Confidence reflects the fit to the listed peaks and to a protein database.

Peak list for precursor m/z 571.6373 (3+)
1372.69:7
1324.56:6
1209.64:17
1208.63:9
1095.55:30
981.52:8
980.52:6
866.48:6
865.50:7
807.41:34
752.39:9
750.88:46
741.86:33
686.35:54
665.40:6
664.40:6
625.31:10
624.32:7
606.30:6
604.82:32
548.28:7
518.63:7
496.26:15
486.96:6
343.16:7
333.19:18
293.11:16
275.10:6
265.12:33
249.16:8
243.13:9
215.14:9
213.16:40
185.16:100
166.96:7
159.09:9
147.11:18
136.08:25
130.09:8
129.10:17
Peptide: VLEYLN(deam)DLKQYWK, probability 0.98
PTMs: deamidation on N6
Calculated mass: 1711.8821 Da
Precursor error: +4.6 ppm
Explained intensity: 85%
From protein: Multiple inositol polyphosphate phosphatase 1 (MINPP1, Q9UNW1)
Protein's organism: Homo sapiens
Precursor neutral mass: 1711.890 Da
Residues whose order the peaks leave open: L8-K9
Fragment ions: 129.10 [y1-H2O], 130.09 [y1-NH3], 136.08 [immonium Y], 147.11 [y1], 159.09 [immonium W], 185.16 [a2], 213.16 [b2], 215.14 [internal-LE-CO], 243.13 [internal-LE], 265.12 [internal-EY-CO], 275.10 [internal-EY-H2O], 293.11 [internal-EY], 333.19 [y2], 496.26 [y3], 548.28 [y8++], 604.82 [y9++], 606.30 [y4-H2O], 624.32 [y4], 686.35 [y10++], 741.86 [y11-H2O++], 750.88 [y11++], 807.41 [y12++], 865.50 [y6], 980.52 [y7], 1095.55 [y8], 1208.63 [y9]

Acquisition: The biological material was derived from Homo sapiens. Digestion: trypsin. The method of fragmentation was HCD.